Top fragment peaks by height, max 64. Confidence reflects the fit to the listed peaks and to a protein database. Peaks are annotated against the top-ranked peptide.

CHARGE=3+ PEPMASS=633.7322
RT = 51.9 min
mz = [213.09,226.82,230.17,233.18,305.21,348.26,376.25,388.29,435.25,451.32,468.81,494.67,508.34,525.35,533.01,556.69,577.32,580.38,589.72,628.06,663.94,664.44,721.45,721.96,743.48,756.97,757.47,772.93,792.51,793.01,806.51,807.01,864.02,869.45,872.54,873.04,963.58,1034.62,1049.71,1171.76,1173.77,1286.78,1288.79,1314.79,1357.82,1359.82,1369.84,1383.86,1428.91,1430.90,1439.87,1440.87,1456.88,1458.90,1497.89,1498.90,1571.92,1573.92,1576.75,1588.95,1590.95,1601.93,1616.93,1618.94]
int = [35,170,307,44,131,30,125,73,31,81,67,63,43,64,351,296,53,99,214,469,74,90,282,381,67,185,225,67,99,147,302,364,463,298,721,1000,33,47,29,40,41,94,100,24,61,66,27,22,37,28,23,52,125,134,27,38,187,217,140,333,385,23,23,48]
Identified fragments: 963.58 y6, 1034.62 y7, 376.25 b1, 468.81 b4++, 1049.71 b5, 525.35 b5++, 348.26 a1, 628.06 precursor-NH3+++, 305.21 tag ion
Best hit: (+304.21)-AGK(+304.21)ALK(+304.21)DAVN
Confidence in the match: high, 90%
PTMs: a TMTpro tag on the N-terminus, a TMTpro tag on K3 and a TMTpro tag on K6
Chemical formula: C66[13C]21H150N16[15N]6O23
Neutral mass: 1898.175 Da
Stretches of unproven order: G2-K3, K6-N10

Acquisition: Enzymatic digestion was performed using trypsin. Instrument | Orbitrap Fusion Lumos.